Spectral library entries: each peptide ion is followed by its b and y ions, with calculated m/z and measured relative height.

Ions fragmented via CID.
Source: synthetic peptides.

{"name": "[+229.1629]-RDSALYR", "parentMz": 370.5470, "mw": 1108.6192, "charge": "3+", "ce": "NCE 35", "mz": [169.595, 175.119, 193.639, 226.137, 251.153, 294.669, 305.171, 330.187, 338.182, 362.685, 386.271, 451.266, 468.261, 501.298, 522.303, 609.336, 659.367, 724.362, 772.451], "rel_int": [20, 270, 180, 60, 999, 140, 30, 150, 500, 190, 300, 470, 629, 20, 180, 400, 20, 30, 60], "ann": ["y2²⁺", "y1", "b1²⁺", "y3²⁺", "b2²⁺", "b3²⁺", "y5²⁺", "b4²⁺", "y2", "y6²⁺", "b1", "y3", "b6²⁺", "b2", "y4", "y5", "b4", "y6", "b5"]}

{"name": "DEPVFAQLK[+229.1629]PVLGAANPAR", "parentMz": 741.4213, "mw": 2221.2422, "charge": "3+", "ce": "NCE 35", "mz": [483.280, 528.289, 588.266, 599.326, 629.356, 656.347, 659.304, 661.909, 677.882, 718.451, 727.416, 769.432, 782.480, 783.958, 787.362, 812.469, 817.999, 868.500, 883.506, 891.533, 900.446, 940.528, 941.067, 965.553, 989.594, 1257.704], "rel_int": [50, 20, 20, 40, 999, 70, 30, 50, 10, 60, 70, 50, 30, 70, 10, 30, 40, 10, 40, 40, 20, 130, 30, 639, 40, 30], "ann": ["y10²⁺", "y5", "b5", "y6", "b9²⁺", "y7", "b6", "y11²⁺", "b10²⁺", "y12²⁺", "b11²⁺", "y8", "y13²⁺", "b12²⁺", "b7", "b13²⁺", "y14²⁺", "y9", "b15²⁺", "y15²⁺", "b8", "b16²⁺", "y16²⁺", "y10", "y17²⁺", "b9"]}

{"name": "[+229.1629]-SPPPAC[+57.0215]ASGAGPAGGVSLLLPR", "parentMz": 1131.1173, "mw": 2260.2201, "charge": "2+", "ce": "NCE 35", "mz": [698.456, 854.546, 875.967, 910.465, 911.567, 924.493, 973.020, 997.497, 1079.657, 1136.679, 1182.578, 1207.716, 1264.737, 1351.769, 1422.806, 1582.837, 1750.927, 1847.980, 1945.032], "rel_int": [20, 10, 40, 10, 30, 210, 999, 10, 40, 50, 10, 20, 40, 40, 30, 20, 40, 30, 80], "ann": ["y6", "y8", "y19²⁺", "b7", "y9", "y20²⁺", "y21²⁺", "b8", "y11", "y12", "b11", "y13", "y14", "y15", "y16", "y17", "y19", "y20", "y21"]}